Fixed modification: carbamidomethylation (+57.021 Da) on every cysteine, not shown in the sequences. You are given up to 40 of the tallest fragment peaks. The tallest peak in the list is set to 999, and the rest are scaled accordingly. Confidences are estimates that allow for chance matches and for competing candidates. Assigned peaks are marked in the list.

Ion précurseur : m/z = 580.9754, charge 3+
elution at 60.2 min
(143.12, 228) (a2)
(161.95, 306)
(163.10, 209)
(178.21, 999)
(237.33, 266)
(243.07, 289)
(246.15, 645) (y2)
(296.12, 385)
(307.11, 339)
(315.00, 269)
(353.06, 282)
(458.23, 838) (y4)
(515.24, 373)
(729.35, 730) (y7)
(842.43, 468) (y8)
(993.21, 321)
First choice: GLDVSGLTGVIGVDPDAR (low, 60%); or something else (low, 40%)
Observed mass: 1739.904 Da

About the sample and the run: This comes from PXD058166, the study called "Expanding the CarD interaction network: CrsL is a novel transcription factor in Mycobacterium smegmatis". Taxonomy: Mycolicibacterium smegmatis. Sample details: material: cells; genotype: ApeB-FLAG; treatment: anhydrotetracycline induction; dose: 10 ng/mL anhydrotetracycline; time: exponential phase (6 h); medium: Middlebrook 7H9 with 0.2% glycerol and 0.05% Tween 80; extract: anti-FLAG immunoprecipitation eluate. Proteolysis was carried out with trypsin. For these measurements the instrument was Orbitrap Fusion Lumos and fragmentation was done by HCD.